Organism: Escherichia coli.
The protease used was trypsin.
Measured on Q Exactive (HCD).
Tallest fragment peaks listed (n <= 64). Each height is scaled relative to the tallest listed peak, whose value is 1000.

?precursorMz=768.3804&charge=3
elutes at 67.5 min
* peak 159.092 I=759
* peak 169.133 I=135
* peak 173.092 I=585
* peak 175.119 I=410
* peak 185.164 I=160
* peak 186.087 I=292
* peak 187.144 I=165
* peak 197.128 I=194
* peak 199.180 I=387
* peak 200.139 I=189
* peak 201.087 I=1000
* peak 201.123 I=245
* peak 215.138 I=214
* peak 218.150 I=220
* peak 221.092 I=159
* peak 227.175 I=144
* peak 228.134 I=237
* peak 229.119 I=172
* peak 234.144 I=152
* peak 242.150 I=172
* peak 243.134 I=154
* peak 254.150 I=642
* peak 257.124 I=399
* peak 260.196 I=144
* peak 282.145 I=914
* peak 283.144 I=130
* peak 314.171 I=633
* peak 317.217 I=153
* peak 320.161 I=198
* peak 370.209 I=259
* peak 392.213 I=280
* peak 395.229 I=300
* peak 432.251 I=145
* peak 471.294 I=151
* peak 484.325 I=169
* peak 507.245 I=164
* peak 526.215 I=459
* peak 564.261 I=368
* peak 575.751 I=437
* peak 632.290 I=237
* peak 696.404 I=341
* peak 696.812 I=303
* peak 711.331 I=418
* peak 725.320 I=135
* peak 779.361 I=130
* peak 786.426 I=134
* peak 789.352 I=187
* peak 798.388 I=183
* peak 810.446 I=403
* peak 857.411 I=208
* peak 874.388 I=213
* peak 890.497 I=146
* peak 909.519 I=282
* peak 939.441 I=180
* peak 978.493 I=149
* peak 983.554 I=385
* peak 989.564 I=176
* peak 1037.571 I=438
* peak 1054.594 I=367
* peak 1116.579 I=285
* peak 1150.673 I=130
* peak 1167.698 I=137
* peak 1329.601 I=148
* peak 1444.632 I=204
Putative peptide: AELLYGVIDNSDFYRN(+0.98)DVAK (60%); alternatively AELLYGVIDN(+0.98)SDFYRNDVAK (25%); alternatively something else (15%)
Same sequence; the site is what is uncertain.
Protein's organism: Escherichia coli
Fragment ions (first sequence): 173.092 [a_2], 200.139 [y_2-H2O], 201.087 [b_2], 201.123 [y_2-NH3], 218.150 [y_2], 314.171 [b_3], 317.217 [y_3], 320.161 [internal YGV], 779.361 [y_13 2+], 857.411 [y_15 2+], 1329.601 [y_11], 1444.632 [y_12]